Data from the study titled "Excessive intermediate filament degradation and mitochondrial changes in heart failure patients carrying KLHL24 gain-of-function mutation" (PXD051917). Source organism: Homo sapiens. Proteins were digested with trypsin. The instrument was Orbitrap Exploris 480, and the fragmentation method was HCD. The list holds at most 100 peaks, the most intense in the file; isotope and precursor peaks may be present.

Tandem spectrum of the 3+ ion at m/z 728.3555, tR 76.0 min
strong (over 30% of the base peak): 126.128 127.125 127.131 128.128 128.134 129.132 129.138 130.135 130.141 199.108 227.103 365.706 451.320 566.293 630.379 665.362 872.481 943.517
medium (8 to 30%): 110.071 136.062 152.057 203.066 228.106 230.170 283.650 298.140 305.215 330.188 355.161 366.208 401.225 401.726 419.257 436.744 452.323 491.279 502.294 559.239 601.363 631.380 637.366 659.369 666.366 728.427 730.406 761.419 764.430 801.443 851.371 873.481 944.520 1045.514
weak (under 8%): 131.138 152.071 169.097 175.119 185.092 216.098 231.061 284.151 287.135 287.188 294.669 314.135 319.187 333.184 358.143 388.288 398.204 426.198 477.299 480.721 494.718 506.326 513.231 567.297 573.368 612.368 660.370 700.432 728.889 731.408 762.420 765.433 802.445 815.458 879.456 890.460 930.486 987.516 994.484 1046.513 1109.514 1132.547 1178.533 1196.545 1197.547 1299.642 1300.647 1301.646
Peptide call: [+304.2071]-NM[+15.9949]VVDDDSPEM[+15.9949]YK[+304.2071] (99%)
Mods: a TMTpro tag on the N-terminus, oxidation on M2, oxidation on M11 and a TMTpro tag on K13 | Elemental formula: C80[13C]14H149N17[15N]4O33S2 | Monoisotopic mass: 2182.0419 Da | Precursor mass error: +1.3 ppm | Matched intensity: 59% | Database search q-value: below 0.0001 | Taxon: Homo sapiens | Neutral mass: 2182.045 Da | Order not shown by the fragments: M11-Y12
Labelled peaks:
reporter ion 126.128
reporter ion 127.125
reporter ion 127.131
reporter ion 128.128
reporter ion 128.134
reporter ion 129.132
reporter ion 129.138
reporter ion 130.135
reporter ion 130.141
reporter ion 131.138
cleaved tag 305.215
int(SPE) 314.135
b1 419.257
y1 451.320
y1 isotope 452.323
b2-CH4SO 502.294
b2 566.293
b2 isotope 567.297
b3-CH4SO 601.363
a3 637.366
b3 665.362
b3 isotope 666.366
b4-CH4SO 700.432
y3 761.419
y3 isotope 762.420
b4 764.430
b4 isotope 765.433
b5-CH4SO 815.458
b5 879.456
y4 890.460
b6-CH4SO 930.486
y5 987.516
b6 994.484
b7-CH4SO 1045.514
b7-CH4SO isotope 1046.513
b7 1109.514
b8-CH4SO 1132.547
b8-H2O 1178.533
b8 1196.545
b8 isotope 1197.547